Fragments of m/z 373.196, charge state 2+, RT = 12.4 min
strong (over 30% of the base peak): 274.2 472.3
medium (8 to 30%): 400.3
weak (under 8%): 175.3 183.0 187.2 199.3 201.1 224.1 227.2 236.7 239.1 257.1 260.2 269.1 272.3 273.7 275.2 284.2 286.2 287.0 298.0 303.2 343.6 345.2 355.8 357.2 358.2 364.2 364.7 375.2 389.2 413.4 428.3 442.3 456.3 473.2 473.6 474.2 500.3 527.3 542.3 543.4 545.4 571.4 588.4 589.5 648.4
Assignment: ADSTPVR, probability 60%
Annotation:
mz,ion
175.3,y_1
187.2,b_2
274.2,b_3 or y_2
357.2,b_4-H2O
472.3,y_4
473.2,y_4 iso1
543.4,a_6
571.4,b_6

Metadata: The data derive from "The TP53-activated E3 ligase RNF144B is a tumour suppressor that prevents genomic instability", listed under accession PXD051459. The origin of the sample is Mus musculus. Conditions of this sample: material: oncogene-expressing (E1A, HRas G12V) mouse embryonic fibroblasts; genotype: control shRNA (Renilla); medium: DMEM with 10% FBS. The digesting enzyme was trypsin. Instrument = Orbitrap Eclipse; fragmentation = HCD. Low-resolution MS/MS; allow 0.5 m/z on fragment masses.